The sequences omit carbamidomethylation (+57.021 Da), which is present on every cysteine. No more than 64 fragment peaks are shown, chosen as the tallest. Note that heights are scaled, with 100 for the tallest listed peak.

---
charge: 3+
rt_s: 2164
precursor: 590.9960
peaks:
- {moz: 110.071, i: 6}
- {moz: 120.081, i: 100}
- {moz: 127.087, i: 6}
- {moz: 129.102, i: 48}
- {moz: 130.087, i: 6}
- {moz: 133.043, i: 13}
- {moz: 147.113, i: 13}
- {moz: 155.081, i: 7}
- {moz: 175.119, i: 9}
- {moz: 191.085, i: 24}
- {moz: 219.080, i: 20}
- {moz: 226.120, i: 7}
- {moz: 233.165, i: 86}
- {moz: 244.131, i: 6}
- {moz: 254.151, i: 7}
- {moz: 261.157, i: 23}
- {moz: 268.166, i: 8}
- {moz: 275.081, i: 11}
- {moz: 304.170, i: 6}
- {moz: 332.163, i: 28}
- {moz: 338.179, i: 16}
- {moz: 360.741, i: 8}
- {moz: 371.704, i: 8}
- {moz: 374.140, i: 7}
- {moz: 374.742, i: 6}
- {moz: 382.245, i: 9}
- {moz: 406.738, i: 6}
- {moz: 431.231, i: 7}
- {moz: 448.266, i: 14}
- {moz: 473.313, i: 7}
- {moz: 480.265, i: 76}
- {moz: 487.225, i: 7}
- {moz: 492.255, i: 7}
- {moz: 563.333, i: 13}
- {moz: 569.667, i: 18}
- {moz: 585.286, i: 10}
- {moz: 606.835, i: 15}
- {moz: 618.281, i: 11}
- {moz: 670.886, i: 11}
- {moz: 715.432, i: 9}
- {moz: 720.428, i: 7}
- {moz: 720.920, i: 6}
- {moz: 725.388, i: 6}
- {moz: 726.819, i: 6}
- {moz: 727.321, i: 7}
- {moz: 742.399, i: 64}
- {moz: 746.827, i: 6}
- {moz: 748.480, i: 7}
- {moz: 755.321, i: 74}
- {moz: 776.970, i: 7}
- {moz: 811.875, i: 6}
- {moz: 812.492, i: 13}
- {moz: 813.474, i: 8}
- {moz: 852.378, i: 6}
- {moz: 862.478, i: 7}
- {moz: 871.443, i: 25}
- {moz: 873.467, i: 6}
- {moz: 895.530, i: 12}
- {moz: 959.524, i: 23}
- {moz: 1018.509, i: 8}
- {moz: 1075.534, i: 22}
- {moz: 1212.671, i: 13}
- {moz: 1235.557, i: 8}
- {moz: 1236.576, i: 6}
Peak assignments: 129.102: y1-H2O | 130.087: y1-NH3 | 147.113: y1 | 155.081: b2-CH4SO | 191.085: a2 | 219.080: b2 | 244.131: y2-NH3 | 254.151: PGV internal | 261.157: y2 | 268.166: b3-CH4SO | 304.170: a3 | 332.163: b3 | 374.140: PM(ox)E internal | 382.245: VKPG internal | 406.738: b8++ | 431.231: b4 | 448.266: y8-CH4SO++ | 473.313: y4 | 480.265: y8++ | 487.225: PM(ox)EI internal | 569.667: prec-CH4SO+++ | 606.835: y11++ | 670.886: y12++ | 715.432: y6 | 720.428: y13++ | 776.970: y14++ | 812.492: y15++ | 862.478: y7 | 895.530: y8-CH4SO | 959.524: y8 | 1212.671: y11
Proposed peptide: M(ox)AIVKPGVPM(ox)EIVLNK
P(correct): 90%
Alternative assignments: none in contention
Molecular formula: C79H139N19O22S2
Share of listed intensity explained: 44%
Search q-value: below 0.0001
Precursor neutral mass: 1769.966 Da
Order not fixed by the main ion series: P6-V8, E11-I12, V13-L14

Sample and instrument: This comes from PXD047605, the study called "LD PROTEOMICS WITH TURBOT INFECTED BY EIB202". Species: Scophthalmus maximus. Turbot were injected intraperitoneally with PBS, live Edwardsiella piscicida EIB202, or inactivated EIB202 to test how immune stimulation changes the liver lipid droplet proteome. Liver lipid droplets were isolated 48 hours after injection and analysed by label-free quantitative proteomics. Sample details: material: liver lipid droplets; time: 48 hours post-injection; treatment: PBS injection (control). Protease used: trypsin. MS/MS on Q Exactive HF, fragmentation by HCD.